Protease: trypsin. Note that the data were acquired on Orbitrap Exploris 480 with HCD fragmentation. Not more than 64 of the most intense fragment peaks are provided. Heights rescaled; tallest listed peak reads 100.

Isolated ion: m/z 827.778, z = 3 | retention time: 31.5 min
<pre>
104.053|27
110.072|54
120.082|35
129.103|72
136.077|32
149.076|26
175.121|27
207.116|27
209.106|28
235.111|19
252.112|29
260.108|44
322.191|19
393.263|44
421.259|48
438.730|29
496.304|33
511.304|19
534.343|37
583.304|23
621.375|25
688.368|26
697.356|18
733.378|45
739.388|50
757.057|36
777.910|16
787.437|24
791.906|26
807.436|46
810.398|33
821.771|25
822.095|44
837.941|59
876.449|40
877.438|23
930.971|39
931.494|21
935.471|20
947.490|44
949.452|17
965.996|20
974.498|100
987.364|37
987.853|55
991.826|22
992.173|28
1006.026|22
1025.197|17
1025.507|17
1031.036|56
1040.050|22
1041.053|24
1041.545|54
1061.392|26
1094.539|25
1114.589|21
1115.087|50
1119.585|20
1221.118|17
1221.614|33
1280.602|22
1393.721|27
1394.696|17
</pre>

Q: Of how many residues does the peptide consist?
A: The peptide is 24 residues long.

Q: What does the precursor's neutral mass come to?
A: Neutral mass = 3 × (m/z − 1.00728) = 2480.312 Da.

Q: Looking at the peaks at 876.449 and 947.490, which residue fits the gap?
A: Gap 71.041: alanine (A), residue mass 71.037.

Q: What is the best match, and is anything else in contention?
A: {"VLAHLSGEPALLDAFAHGADIHAR": "99%"}

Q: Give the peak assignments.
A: 175.121: y1 | 496.304: y4 | 739.388: y7 | 876.449: y8 | 438.730: y8^2 | 947.490: y9 | 1094.539: y10 | 583.304: y11^2 | 1280.602: y12 | 1393.721: y13 | 697.356: y13^2 | 837.941: y16^2 | 930.971: y18^2 | 974.498: y19^2 | 1031.036: y20^2 | 733.378: y21^3 | 757.057: y22^3 | 421.259: b4 | 534.343: b5 | 621.375: b6 | 807.436: b8 | 965.996: y19-NH3^2 | 1041.053: b21-H2O^2 | 393.263: a4 | 821.771: precursor-H2O^3 | 822.095: precursor-NH3^3 | 209.106: int. AH | 322.191: int. LAH | 110.072: immonium H | 120.082: immonium F